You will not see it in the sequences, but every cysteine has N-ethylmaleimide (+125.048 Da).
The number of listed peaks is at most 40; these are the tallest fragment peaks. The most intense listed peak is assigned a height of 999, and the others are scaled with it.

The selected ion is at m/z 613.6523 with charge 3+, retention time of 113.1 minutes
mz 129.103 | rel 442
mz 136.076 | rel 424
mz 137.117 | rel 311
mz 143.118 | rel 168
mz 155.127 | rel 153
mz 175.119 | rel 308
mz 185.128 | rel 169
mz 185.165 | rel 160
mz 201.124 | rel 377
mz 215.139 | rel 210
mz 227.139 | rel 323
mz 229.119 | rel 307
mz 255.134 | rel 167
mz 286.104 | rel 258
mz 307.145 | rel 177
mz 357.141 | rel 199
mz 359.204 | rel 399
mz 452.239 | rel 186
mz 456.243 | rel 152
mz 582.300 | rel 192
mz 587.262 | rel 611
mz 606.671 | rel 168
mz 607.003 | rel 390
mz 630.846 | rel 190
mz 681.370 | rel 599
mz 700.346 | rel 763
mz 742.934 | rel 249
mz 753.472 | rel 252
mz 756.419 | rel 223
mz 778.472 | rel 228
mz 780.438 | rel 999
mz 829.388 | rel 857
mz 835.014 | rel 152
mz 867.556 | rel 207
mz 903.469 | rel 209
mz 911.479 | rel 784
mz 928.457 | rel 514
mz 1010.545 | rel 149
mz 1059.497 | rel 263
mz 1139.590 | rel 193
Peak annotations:
m/z 175.119: y1 +R
m/z 359.204: y3 +PS
m/z 587.262: y4 +C
m/z 700.346: y5 +L
m/z 829.388: y6 +E
m/z 928.457: y7 +V
m/z 1059.497: y8 +M
m/z 582.300: b5
m/z 681.370: b6 +V
m/z 780.438: b7 +V
m/z 911.479: b8 +M
m/z 456.243: b8++
m/z 1010.545: b9 +V
m/z 1139.590: b10 +E
m/z 201.124: internal VE-CO
m/z 229.119: internal VE
Call: NVRPDVVMVELCPSR
Certainty: 90%
Modifications: only the fixed ones
Formula: C78H131N23O24S2
Precursor mass error: +9.3 ppm
Matched intensity: 57%
Bonds covered: 9 of 14
From protein: RE12073p (Trabd, Q9VG01)
Order not fixed by the main ion series: N1-D5, P13-S14

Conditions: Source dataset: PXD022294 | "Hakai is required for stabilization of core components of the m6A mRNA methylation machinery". The sample is from Drosophila melanogaster. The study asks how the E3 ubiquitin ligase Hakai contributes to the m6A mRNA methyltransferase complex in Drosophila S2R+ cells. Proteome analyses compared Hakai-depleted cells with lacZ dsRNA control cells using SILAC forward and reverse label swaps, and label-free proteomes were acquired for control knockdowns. Conditions of this sample: strain: S2R+; material: cells; silac mix: Hakai knockdown (heavy) vs lacZ control knockdown (light), forward. Protease used: trypsin. Instrument used: Q Exactive Plus. Fragmentation used: HCD.